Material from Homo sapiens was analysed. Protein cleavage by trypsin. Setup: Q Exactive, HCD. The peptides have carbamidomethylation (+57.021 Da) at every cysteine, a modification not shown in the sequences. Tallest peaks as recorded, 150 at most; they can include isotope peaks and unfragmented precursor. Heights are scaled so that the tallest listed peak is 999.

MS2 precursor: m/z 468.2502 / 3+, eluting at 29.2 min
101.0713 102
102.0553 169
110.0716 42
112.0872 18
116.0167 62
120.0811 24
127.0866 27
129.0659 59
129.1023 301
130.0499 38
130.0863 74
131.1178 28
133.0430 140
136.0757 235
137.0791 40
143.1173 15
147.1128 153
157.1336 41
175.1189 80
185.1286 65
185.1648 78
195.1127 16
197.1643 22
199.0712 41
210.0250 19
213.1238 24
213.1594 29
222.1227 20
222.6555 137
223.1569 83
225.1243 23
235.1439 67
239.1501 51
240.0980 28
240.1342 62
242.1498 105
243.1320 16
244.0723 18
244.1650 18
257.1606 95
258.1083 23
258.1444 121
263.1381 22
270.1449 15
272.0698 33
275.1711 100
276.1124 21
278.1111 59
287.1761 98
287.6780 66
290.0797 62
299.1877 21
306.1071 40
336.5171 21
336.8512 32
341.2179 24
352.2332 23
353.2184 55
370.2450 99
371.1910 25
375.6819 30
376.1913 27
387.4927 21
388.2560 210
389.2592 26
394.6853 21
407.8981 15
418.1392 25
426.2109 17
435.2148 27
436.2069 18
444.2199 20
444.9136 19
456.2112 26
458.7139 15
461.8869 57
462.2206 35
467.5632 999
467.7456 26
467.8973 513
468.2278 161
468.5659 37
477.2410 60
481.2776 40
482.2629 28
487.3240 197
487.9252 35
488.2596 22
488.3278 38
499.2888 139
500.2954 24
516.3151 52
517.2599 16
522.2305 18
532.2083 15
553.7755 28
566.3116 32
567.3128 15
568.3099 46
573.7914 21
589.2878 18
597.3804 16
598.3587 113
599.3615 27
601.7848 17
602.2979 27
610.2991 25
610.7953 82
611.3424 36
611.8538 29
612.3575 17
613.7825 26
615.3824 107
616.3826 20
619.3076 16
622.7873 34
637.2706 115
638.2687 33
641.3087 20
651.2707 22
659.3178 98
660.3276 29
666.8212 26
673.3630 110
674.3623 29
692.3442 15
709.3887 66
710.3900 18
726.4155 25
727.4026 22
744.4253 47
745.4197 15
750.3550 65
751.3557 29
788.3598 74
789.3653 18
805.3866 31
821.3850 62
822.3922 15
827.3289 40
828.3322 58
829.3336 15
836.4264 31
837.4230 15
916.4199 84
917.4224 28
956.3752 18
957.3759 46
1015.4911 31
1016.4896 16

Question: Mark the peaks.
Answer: 147.1128 is y1, 275.1711 is y2, 388.2560 is y3, 487.3240 is y4, 244.1650 is y4++, 615.3824 is y5, 744.4253 is y6, 573.7914 is y9++, 257.1606 is b2, 370.2450 is b3, 499.2888 is b4, 659.3178 is b5, 788.3598 is b6, 394.6853 is b6++, 916.4199 is b7, 458.7139 is b7++, 1015.4911 is b8, 129.1023 is y1-H2O, 130.0863 is y1-NH3, 258.1444 is y2-NH3, 598.3587 is y5-NH3, 726.4155 is y6-H2O, 727.4026 is y6-NH3, 444.2199 is y7-NH3++, 239.1501 is b2-H2O, 240.1342 is b2-NH3, 120.0811 is b2-H2O++, 352.2332 is b3-H2O, 353.2184 is b3-NH3, 481.2776 is b4-H2O, 482.2629 is b4-NH3, 641.3087 is b5-H2O, 341.2179 is internal QVL, 371.1910 is internal QLE, 418.1392 is internal CEQ, 532.2083 is internal LECE, 101.0713 is Imm-Q, 102.0553 is Imm-E, 133.0430 is Imm-C(cam), 389.2592 is y3 M+1, 488.3278 is y4 M+1, 500.2954 is b4 M+1, 599.3615 is y5-NH3 M+1, 616.3826 is y5 M+1, 789.3653 is b6 M+1, 917.4224 is b7 M+1, 1016.4896 is b8 M+1

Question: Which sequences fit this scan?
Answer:
#1 KQLECEQVLQK | 0.99